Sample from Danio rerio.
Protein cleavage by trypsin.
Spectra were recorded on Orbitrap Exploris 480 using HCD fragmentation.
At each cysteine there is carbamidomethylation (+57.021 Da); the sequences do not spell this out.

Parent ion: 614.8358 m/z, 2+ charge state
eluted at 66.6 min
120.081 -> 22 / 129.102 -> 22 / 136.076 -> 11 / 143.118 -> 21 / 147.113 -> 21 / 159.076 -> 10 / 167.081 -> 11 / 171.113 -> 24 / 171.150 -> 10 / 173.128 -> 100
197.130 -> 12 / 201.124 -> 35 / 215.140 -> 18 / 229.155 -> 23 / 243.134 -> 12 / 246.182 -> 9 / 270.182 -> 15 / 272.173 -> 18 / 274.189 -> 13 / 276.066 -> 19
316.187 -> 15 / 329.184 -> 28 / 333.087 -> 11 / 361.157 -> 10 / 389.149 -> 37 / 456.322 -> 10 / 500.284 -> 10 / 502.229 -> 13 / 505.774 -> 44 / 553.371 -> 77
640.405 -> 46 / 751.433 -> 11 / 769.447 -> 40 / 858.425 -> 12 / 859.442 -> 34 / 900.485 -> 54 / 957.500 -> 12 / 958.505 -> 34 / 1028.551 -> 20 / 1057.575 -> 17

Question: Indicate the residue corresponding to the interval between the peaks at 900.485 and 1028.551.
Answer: The distance between the peaks is 128.066, which fits the residue mass of glutamine (Q), 128.059.

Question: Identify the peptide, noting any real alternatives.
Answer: SIQMESPPLVK
P(correct): 99%
Competing matches: -

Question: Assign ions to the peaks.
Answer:
ion	m/z
y1-H2O	129.10
y1	147.11
a2	173.13
b2	201.12
y2-NH3	229.16
y2	246.18
b3	329.18
int(QME)	389.15
y4	456.32
y9-H2O²⁺	505.77
y5	553.37
y6	640.41
y7-H2O	751.43
y7	769.45
y8	900.49
y9	1028.55